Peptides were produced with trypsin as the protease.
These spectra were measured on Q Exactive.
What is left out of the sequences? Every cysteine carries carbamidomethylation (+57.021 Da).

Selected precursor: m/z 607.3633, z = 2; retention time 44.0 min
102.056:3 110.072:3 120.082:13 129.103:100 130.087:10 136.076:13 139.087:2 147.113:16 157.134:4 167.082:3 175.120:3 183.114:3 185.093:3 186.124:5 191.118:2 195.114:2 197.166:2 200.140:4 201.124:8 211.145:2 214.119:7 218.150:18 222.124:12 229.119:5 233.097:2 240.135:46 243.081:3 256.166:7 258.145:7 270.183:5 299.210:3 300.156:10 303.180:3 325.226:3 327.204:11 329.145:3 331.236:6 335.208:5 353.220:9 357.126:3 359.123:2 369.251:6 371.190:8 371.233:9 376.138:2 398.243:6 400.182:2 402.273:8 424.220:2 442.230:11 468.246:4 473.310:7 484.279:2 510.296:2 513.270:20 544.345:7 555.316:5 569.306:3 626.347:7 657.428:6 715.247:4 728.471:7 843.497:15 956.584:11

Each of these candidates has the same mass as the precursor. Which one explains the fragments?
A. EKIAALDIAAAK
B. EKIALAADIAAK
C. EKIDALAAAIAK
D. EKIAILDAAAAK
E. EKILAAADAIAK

Option: C; peptide: EKIDALAAAIAK.

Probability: 99%
Peak identities: a1 102.056 | y1-H2O 129.103 | y1-NH3 130.087 | y1 147.113 | y2-H2O 200.140 | y2-NH3 201.124 | int. AAA 214.119 | y2 218.150 | b2-H2O 240.135 | int. ALA 256.166 | b2 258.145 | int. IDA 300.156 | int. ALAA 327.204 | y3 331.236 | b3-H2O 353.220 | b3 371.233 | y4 402.273 | b4-H2O 468.246 | y5 473.310 | y6 544.345 | y7 657.428 | y8 728.471 | y9 843.497 | y10 956.584